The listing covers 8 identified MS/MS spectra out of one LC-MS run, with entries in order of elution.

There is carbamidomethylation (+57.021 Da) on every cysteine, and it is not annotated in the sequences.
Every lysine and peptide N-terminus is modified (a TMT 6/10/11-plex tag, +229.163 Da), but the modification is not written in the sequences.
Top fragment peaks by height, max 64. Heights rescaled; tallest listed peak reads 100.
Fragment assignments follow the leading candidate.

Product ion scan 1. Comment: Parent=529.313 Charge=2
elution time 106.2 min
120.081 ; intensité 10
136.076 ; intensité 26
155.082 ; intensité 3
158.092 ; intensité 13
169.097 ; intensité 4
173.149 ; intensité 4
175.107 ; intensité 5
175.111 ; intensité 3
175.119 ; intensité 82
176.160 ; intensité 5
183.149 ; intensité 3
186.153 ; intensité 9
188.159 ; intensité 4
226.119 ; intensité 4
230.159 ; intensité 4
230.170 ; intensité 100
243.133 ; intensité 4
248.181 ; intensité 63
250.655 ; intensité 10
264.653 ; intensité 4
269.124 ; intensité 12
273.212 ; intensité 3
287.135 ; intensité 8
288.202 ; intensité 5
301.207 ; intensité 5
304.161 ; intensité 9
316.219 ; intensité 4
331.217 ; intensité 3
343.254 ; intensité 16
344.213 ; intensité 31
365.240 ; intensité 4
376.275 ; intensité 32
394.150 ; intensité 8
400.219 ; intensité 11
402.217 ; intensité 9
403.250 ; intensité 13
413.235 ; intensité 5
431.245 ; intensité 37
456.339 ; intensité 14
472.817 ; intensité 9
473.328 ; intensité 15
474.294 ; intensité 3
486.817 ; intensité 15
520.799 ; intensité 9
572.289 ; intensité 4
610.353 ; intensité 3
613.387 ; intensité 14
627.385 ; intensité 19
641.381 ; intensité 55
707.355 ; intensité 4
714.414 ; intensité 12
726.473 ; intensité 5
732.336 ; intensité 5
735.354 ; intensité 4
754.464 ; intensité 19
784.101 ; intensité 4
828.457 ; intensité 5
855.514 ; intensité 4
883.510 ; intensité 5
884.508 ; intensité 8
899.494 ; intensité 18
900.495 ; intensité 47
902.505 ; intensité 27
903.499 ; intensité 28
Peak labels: y1-NH3 (158.09) | y1 (175.12) | cleaved tag (230.17) | y2-NH3 (287.14) | y2 (304.16) | a1 (316.22) | b1 (344.21) | y3-NH3 (400.22) | a2 (403.25) | b2-H2O (413.24) | b2 (431.25) | precursor-NH3++ (520.80) | y5-NH3 (610.35) | a4 (613.39) | y5 (627.39) | b4 (641.38) | y6 (714.41) | a5 (726.47) | b5 (754.46) | a6 (855.51) | b6 (883.51)
Suggested sequence: NSPLLER
How sure: 0.95
Could also be: none
Chemical formula: C43[13C]4H81N12[15N]O14 | From protein: Serine/threonine-protein kinase MARK2 (MARK2, Q7KZI7) | Species: Homo sapiens

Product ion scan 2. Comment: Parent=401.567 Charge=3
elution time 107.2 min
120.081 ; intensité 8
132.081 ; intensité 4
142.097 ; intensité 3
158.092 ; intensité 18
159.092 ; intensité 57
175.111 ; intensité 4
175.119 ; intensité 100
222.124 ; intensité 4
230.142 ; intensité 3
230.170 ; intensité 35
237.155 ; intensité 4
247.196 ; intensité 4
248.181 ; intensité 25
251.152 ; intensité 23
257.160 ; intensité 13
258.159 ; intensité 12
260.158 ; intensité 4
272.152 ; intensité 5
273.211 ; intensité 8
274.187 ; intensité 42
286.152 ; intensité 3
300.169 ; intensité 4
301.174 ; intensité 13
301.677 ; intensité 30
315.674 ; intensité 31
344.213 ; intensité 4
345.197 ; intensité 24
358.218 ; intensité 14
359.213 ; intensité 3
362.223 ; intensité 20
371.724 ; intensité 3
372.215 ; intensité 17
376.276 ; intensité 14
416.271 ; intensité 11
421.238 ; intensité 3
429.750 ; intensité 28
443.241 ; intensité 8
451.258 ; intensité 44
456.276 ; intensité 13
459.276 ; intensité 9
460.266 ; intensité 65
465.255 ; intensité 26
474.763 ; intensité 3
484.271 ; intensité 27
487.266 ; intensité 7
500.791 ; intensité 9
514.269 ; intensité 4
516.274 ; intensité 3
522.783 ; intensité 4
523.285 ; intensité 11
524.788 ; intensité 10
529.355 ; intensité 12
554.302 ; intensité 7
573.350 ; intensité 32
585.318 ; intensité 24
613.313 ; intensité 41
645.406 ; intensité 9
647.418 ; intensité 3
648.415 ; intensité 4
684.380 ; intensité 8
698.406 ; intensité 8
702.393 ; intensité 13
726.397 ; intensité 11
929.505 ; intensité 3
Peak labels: y1-NH3 (158.09) | imm. W (159.09) | y1 (175.12) | y3-NH3++ (222.12) | cleaved tag (230.17) | b2++ (251.15) | y2-NH3 (257.16) | y2 (274.19) | internal RE (286.15) | internal LW (300.17) | b3++ (315.67) | b1 (345.20) | b4++ (372.22) | y6-NH3++ (421.24) | y6++ (429.75) | y3-NH3 (443.24) | y3 (460.27) | b5++ (465.26) | b2-NH3 (484.27) | y4 (573.35) | internal RELW (585.32) | b3-NH3 (613.31) | y5-H2O (684.38) | y5 (702.39) | b4-NH3 (726.40) | b5 (929.51)
Suggested sequence: DRELWVR
How sure: 0.99
Could also be: none
Chemical formula: C51[13C]4H88N15[15N]O14 | From protein: Growth arrest-specific protein 7 (GAS7, O60861) | Species: Homo sapiens

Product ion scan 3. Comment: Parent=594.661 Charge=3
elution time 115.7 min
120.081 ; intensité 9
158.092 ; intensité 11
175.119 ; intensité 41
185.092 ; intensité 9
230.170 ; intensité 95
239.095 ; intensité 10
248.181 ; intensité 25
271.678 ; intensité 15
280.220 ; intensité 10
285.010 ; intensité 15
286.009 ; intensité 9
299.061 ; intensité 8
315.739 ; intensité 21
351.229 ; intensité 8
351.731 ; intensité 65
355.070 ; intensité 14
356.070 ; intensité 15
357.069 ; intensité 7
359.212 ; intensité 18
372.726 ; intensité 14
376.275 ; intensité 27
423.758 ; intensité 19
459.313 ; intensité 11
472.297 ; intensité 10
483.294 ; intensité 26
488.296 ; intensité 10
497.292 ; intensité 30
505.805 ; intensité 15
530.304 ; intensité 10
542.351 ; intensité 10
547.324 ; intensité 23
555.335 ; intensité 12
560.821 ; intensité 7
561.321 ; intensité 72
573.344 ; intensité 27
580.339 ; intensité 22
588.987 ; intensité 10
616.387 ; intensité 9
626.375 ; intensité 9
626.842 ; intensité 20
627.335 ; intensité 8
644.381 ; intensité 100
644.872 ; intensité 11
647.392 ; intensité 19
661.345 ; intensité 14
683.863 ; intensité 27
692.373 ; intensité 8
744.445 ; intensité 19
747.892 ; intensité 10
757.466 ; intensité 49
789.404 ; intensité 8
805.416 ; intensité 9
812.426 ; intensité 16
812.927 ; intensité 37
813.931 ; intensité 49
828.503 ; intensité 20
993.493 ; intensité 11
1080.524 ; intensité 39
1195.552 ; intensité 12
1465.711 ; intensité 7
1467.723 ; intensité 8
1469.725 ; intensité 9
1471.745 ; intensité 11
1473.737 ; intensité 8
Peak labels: imm. F (120.08) | y1-NH3 (158.09) | y1 (175.12) | cleaved tag (230.17) | b2++ (351.73) | b4++ (423.76) | b5++ (497.29) | y4 (530.30) | b6++ (561.32) | precursor-NH3+++ (588.99) | b7++ (626.84) | y5 (661.35) | b8++ (683.86) | b9++ (747.89) | y6 (789.40) | b4-H2O (828.50) | y8 (993.49) | y9 (1080.52) | y10 (1195.55)
Suggested sequence: KDSGFQMNQLR
How sure: 0.99
Could also be: none
Chemical formula: C71[13C]8H130N20[15N]2O22S | From protein: Serotransferrin (TF, P02787) | Species: Homo sapiens

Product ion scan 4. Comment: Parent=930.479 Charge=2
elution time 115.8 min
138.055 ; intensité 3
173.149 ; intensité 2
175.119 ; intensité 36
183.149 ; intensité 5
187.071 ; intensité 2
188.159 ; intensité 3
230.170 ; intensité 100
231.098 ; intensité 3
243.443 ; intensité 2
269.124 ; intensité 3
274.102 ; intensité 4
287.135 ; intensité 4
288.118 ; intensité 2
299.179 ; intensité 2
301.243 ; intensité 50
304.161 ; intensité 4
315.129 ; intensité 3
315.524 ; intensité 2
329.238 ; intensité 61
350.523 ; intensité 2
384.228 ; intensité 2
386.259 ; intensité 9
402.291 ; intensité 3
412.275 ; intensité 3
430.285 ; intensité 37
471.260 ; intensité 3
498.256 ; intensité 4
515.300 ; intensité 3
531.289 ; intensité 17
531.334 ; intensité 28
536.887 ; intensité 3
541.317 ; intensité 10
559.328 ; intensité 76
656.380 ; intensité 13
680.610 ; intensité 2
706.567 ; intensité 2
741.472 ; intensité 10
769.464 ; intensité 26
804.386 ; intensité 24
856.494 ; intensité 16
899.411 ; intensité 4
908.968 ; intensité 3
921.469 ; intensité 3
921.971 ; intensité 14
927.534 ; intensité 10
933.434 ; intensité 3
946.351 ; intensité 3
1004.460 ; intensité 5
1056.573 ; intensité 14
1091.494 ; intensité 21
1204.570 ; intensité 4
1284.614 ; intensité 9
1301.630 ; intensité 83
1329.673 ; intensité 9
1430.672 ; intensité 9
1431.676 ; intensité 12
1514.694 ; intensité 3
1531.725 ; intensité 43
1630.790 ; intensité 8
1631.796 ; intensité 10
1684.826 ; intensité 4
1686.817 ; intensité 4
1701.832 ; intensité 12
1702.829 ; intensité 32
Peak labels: y1 (175.12) | internal GE (187.07) | cleaved tag (230.17) | internal TE (231.10) | internal ESG (274.10) | y2-NH3 (287.14) | internal SAE (288.12) | a1 (301.24) | y2 (304.16) | internal GEQ (315.13) | b1 (329.24) | a2 (402.29) | b2-H2O (412.28) | b2 (430.29) | internal PISAE (498.26) | y4 (531.29) | a3 (531.33) | b3-H2O (541.32) | b3 (559.33) | b4 (656.38) | a5 (741.47) | b5 (769.46) | y7 (804.39) | b6 (856.49) | precursor-H2O++ (921.47) | precursor-NH3++ (921.97) | b7 (927.53) | y8 (933.43) | y9 (1004.46) | b8 (1056.57) | y10 (1091.49) | y11 (1204.57) | y12-NH3 (1284.61) | y12 (1301.63) | b11 (1329.67) | y13 (1430.67) | y13 isotope (1431.68) | y14-NH3 (1514.69) | y14 (1531.73)
Suggested sequence: VTEPISAESGEQVER
How sure: 0.99
Could also be: none
Chemical formula: C75[13C]4H131N20[15N]O30 | From protein: Apolipoprotein L1 (APOL1, O14791) | Species: Homo sapiens

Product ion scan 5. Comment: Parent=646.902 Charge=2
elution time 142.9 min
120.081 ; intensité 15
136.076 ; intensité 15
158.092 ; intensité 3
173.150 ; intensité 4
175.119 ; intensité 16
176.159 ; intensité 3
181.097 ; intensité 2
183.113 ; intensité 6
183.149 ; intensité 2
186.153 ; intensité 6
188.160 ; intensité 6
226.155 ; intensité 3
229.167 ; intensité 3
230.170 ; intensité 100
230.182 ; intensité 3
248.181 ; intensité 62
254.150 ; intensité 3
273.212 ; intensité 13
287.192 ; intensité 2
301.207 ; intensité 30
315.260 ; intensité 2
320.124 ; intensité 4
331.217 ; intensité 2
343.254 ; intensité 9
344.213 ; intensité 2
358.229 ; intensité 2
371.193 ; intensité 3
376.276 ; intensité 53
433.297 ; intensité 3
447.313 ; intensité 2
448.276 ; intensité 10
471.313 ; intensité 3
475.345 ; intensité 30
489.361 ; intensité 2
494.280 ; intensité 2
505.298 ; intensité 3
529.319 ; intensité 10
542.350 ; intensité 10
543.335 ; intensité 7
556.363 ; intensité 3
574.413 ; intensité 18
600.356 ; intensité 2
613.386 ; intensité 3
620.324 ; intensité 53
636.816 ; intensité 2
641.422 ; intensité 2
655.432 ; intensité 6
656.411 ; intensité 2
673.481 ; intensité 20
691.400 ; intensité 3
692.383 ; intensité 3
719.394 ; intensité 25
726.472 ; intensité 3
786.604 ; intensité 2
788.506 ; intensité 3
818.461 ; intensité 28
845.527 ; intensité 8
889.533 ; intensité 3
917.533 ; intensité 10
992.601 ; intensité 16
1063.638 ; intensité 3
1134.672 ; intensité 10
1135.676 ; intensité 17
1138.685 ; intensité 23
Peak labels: imm. F (120.08) | cleaved tag (230.17) | a1 (273.21) | b1 (301.21) | internal FGD (320.12) | internal GDVV (371.19) | y1 (376.28) | b2 (448.28) | y2 (475.35) | b3 (505.30) | y3 (574.41) | b4 (620.32) | y4 (673.48) | a5 (691.40) | b5 (719.39) | y5 (788.51) | b6 (818.46) | y6 (845.53) | a7 (889.53) | b7 (917.53) | y7 (992.60)
Suggested sequence: AFGDVVVK
How sure: 0.99
Could also be: none
Chemical formula: C55[13C]8H103N11[15N]2O15 | From protein: Receptor-type tyrosine-protein phosphatase C (PTPRC, P08575) | Species: Homo sapiens

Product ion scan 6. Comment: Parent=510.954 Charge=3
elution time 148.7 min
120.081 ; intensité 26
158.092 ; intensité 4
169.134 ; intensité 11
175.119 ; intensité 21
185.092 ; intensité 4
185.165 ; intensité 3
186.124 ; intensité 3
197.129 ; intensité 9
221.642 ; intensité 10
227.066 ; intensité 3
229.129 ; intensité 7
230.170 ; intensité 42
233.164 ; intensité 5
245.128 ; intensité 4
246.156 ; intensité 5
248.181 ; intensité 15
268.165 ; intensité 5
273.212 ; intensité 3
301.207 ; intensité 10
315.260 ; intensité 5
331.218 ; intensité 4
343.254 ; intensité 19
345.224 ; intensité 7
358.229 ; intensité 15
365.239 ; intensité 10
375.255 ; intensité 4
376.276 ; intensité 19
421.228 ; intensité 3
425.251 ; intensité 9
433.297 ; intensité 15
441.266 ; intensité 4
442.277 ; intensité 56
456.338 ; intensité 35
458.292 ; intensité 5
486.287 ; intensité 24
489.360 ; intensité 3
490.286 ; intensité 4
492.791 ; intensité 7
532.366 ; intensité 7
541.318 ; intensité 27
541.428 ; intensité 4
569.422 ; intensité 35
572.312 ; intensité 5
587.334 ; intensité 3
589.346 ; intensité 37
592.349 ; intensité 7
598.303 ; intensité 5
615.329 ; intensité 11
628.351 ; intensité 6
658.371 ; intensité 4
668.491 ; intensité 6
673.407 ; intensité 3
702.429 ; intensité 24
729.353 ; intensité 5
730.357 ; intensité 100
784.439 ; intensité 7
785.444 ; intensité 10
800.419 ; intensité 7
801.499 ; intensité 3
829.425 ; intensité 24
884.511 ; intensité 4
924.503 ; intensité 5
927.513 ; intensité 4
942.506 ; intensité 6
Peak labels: imm. F (120.08) | y1-NH3 (158.09) | internal PV-CO (169.13) | y1 (175.12) | internal PV (197.13) | y4++ (221.64) | y2-NH3 (229.13) | cleaved tag (230.17) | internal FP (245.13) | y2 (246.16) | internal PVA (268.17) | a1 (273.21) | b1 (301.21) | y3 (345.22) | b2 (358.23) | y4-NH3 (425.25) | y4 (442.28) | a3 (458.29) | b3 (486.29) | a4 (587.33) | y5 (589.35) | b4-NH3 (598.30) | b4 (615.33) | y6 (702.43) | b5 (730.36) | y7 (801.50) | b6 (829.43) | b7-H2O (924.50) | b7 (942.51)
Suggested sequence: AGQEDVLFPVAR
How sure: 0.99
Could also be: none
Chemical formula: C66[13C]4H112N17[15N]O20 | From protein: Alanine--tRNA ligase, mitochondrial (AARS2, Q5JTZ9) | Species: Homo sapiens

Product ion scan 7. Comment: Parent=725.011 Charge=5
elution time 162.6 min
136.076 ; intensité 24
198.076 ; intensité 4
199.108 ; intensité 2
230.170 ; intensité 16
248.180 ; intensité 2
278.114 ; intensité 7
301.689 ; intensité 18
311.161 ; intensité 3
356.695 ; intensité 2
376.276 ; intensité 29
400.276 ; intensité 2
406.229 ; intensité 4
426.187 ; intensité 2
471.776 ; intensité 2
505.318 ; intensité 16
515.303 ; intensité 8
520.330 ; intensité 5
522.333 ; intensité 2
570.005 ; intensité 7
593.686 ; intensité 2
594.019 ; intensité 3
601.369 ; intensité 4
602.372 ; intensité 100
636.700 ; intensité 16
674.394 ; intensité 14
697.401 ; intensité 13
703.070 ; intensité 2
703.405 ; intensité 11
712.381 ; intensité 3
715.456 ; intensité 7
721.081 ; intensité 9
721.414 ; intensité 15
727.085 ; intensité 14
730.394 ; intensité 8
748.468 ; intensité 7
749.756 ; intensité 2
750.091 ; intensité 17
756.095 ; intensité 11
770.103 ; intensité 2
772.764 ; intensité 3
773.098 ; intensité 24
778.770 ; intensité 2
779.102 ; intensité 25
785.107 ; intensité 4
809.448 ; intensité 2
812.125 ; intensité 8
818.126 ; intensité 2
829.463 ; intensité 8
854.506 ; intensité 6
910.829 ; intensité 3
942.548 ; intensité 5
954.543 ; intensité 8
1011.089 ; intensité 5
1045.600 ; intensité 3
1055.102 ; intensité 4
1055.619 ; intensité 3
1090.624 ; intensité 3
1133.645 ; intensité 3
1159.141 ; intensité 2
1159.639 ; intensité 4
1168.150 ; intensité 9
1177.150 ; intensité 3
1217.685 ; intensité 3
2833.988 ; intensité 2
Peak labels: imm. Y (136.08) | cleaved tag (230.17) | internal YN (278.11) | y3++ (301.69) | y1 (376.28) | b2 (400.28) | y2 (505.32) | b3 (515.30) | y3 (602.37) | b5-H2O (712.38) | y4 (715.46) | b5 (730.39) | b6 (829.46) | b7 (942.55)
Suggested sequence: AVDQSVLLM(+15.99)KPDAELSASSVYNLLPEK
How sure: 0.90
Could also be: none
Chemical formula: C153[13C]12H273N34[15N]3O50S | From protein: Alpha-2-macroglobulin (A2M, P01023) | Species: Homo sapiens

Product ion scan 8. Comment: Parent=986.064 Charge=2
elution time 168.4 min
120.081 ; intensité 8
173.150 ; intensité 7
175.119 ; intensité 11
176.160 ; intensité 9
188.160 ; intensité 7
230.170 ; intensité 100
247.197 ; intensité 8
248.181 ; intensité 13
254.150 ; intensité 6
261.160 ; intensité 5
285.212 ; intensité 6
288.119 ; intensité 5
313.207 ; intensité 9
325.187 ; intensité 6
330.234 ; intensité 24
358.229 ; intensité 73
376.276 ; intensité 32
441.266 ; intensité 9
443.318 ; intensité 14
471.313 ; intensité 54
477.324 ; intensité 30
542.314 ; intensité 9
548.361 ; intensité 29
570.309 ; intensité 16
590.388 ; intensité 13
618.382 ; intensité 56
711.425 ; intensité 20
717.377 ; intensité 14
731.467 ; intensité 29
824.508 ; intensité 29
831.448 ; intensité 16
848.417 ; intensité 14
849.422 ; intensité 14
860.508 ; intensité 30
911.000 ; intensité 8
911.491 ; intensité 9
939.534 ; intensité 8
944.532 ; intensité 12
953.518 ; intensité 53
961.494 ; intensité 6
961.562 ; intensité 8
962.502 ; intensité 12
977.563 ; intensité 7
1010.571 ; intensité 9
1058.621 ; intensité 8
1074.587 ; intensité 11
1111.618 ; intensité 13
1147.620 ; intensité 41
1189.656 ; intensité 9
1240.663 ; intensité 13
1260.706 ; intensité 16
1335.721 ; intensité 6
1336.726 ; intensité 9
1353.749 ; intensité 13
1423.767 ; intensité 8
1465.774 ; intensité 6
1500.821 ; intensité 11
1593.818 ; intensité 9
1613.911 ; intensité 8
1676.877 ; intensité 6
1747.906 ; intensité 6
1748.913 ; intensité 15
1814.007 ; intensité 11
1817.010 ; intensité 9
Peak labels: imm. F (120.08) | cleaved tag (230.17) | internal LF (261.16) | internal TAD (288.12) | a1 (330.23) | b1 (358.23) | y1 (376.28) | a2 (443.32) | b2 (471.31) | y2 (477.32) | y3 (548.36) | a3 (590.39) | b3 (618.38) | y4 (711.43) | b4 (731.47) | y5 (824.51) | b5 (860.51) | y6 (939.53) | b6-NH3 (944.53) | b6 (961.56) | y7 (1010.57) | y8 (1111.62) | b8 (1147.62) | y9 (1240.66) | b9 (1260.71) | y10-NH3 (1336.73) | y10 (1353.75) | b10 (1423.77) | y11 (1500.82) | y12 (1613.91)
Suggested sequence: QLFLETADLYATK
How sure: 0.99
Could also be: none
Chemical formula: C86[13C]8H149N17[15N]2O26 | From protein: Golgi pH regulator A (GPR89A, B7ZAQ6) | Species: Homo sapiens

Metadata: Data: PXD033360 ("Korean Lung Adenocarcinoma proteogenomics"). The analysed material came from Homo sapiens. Recorded for this sample: material: lung tissue; clinical group: never-smoker lung adenocarcinoma without EGFR or ALK alteration; extract: tryptic peptides, high-pH reversed-phase fraction, global proteome; fraction: 10. Enzymatic digestion was performed using trypsin. Instrument and fragmentation method: Q Exactive, HCD.